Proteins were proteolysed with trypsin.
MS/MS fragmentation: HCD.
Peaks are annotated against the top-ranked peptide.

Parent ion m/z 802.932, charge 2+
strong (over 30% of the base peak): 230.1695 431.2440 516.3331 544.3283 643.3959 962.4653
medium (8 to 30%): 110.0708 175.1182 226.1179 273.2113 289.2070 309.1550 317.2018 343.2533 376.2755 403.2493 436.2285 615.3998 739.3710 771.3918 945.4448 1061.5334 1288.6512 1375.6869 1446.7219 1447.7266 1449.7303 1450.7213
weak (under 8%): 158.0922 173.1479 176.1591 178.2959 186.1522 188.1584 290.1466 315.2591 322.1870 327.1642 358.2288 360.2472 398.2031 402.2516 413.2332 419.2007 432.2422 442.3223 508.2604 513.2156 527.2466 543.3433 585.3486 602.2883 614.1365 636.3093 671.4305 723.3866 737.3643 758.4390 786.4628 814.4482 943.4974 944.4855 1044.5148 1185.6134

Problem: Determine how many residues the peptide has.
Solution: 12 residues in total.

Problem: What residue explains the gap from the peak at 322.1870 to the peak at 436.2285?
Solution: Difference 114.0415, in line with asparagine (N) (residue mass 114.0429).

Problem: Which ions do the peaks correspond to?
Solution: y1 = 175.1182, y2 = 322.1870, y3 = 436.2285, y5 = 636.3093, y8 = 962.4653, y9 = 1061.5334, y11 = 1288.6512, b1 = 317.2018, b2 = 431.2440, b3 = 544.3283, b4 = 643.3959, y1-17 = 158.0922, y3-17 = 419.2007, y8-17 = 945.4448, y9-17 = 1044.5148, b2-18 = 413.2332, a1 = 289.2070, a2 = 403.2493, a3 = 516.3331, a4 = 615.3998, PQ internal = 226.1179, PQT-18 internal = 309.1550, PQT internal = 327.1642, PQTA internal = 398.2031, PQTAE internal = 527.2466, tag ion = 230.1695

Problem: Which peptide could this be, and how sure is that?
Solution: (tmt)-SNIVPQTAENFR (prob. 0.99)

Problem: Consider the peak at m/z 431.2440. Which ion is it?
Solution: That peak, m/z 431.2440, is b2: the first 2 residues (SN), charge 1+.

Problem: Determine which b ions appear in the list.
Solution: b1, b2, b3 and b4.

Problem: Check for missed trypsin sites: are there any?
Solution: It has none.